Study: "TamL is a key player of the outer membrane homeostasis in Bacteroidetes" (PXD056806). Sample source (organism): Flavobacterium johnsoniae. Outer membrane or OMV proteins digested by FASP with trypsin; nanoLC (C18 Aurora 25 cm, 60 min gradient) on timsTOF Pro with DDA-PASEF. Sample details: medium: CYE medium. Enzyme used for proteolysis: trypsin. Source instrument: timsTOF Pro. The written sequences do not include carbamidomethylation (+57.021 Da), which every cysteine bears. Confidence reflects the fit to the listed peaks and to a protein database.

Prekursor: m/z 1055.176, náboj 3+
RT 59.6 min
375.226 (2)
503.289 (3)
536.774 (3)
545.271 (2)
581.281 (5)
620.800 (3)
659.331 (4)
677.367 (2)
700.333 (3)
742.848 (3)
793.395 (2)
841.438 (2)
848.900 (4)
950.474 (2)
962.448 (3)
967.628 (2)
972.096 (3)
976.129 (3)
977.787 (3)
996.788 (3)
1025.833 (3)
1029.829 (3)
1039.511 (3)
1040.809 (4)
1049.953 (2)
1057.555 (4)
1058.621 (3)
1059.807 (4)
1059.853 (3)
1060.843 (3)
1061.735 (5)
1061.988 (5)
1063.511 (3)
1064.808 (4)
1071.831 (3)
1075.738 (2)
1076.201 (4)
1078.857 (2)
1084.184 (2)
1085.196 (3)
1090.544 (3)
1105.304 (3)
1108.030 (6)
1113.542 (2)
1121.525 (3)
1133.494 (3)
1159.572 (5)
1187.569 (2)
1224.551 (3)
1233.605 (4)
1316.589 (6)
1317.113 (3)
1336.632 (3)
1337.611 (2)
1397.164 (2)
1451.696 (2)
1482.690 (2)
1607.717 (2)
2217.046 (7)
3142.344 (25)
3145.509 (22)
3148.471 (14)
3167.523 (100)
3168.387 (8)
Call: TFADKHTVNFVGLYSNEQYTGNSSQISR
Confidence in the match: fairly confident, 90%
PTMs: none
Chemical formula: C138H207N39O47
Share of listed intensity explained: 9%
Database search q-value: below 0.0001
Measured neutral mass: 3162.506 Da
Annotation:
375.226 (2) (unknown)
503.289 (3) (y4)
536.774 (3) (unknown)
545.271 (2) (b5-H2O)
581.281 (5) (b10++)
620.800 (3) (y11++)
659.331 (4) (b12++)
677.367 (2) (y6)
700.333 (3) (b6)
742.848 (3) (unknown)
793.395 (2) (unknown)
841.438 (2) (unknown)
848.900 (4) (unknown)
950.474 (2) (unknown)
962.448 (3) (b17++)
967.628 (2) (unknown)
972.096 (3) (unknown)
976.129 (3) (unknown)
977.787 (3) (unknown)
996.788 (3) (unknown)
1025.833 (3) (unknown)
1029.829 (3) (unknown)
1039.511 (3) (unknown)
1040.809 (4) (unknown)
1049.953 (2) (unknown)
1057.555 (4) (unknown)
1058.621 (3) (unknown)
1059.807 (4) (unknown)
1059.853 (3) (unknown)
1060.843 (3) (unknown)
1061.735 (5) (unknown)
1061.988 (5) (unknown)
1063.511 (3) (unknown)
1064.808 (4) (unknown)
1071.831 (3) (unknown)
1075.738 (2) (unknown)
1076.201 (4) (unknown)
1078.857 (2) (unknown)
1084.184 (2) (unknown)
1085.196 (3) (unknown)
1090.544 (3) (unknown)
1105.304 (3) (unknown)
1108.030 (6) (b19++)
1113.542 (2) (unknown)
1121.525 (3) (unknown)
1133.494 (3) (unknown)
1159.572 (5) (unknown)
1187.569 (2) (unknown)
1224.551 (3) (unknown)
1233.605 (4) (unknown)
1316.589 (6) (unknown)
1317.113 (3) (unknown)
1336.632 (3) (unknown)
1337.611 (2) (unknown)
1397.164 (2) (unknown)
1451.696 (2) (b26++)
1482.690 (2) (unknown)
1607.717 (2) (unknown)
2217.046 (7) (unknown)
3142.344 (25) (unknown)
3145.509 (22) (unknown)
3148.471 (14) (unknown)
3167.523 (100) (unknown)
3168.387 (8) (unknown)